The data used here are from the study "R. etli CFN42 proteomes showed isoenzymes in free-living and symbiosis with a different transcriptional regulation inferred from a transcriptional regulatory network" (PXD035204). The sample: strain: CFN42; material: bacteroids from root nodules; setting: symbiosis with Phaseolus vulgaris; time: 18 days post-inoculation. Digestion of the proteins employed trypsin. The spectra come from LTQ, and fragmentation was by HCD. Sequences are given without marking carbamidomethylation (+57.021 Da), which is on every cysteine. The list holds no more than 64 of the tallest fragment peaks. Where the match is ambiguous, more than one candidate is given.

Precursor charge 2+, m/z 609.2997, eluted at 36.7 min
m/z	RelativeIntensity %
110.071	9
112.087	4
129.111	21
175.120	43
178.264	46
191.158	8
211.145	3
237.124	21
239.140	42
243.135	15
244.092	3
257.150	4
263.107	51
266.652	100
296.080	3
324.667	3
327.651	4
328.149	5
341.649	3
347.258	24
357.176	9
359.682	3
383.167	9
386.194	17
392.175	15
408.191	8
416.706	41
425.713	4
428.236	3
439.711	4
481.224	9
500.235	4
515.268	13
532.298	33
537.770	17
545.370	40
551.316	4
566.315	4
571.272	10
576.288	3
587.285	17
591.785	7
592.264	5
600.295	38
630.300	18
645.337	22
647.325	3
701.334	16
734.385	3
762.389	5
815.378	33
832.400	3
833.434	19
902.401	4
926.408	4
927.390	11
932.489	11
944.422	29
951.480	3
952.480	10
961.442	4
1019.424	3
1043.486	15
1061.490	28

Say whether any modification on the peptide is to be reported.
Yes, namely acetylation on the N-terminus.

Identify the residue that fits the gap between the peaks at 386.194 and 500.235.
Gap of 114.041 observed, consistent with residue mass 114.043 for asparagine (N).

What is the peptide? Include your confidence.
* [+42.0106]-TIENADSNRR (99%)

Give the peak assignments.
immonium R-NH3: 112.087
y1: 175.120
b2-H2O: 239.140
internal-IE: 243.135
internal-EN: 244.092
b2: 257.150
internal-IEN: 357.176
y6^2: 359.682
b3: 386.194
y7-NH3^2: 408.191
y7^2: 416.706
y3-NH3: 428.236
y8^2: 481.224
b4: 500.235
y4-NH3: 515.268
y4: 532.298
y9^2: 537.770
b5: 571.272
prec-H2O^2: 600.295
y5-NH3: 630.300
y5: 647.325
y6-NH3: 701.334
y7-NH3: 815.378
y7: 832.400
y8-NH3: 944.422
y8: 961.442
b9: 1043.486

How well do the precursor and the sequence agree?
Calc. m/z 609.2971, error +4.3 ppm.

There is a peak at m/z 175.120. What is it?
mz=175.120; ion=y1; description=the last residue (R), charge 1+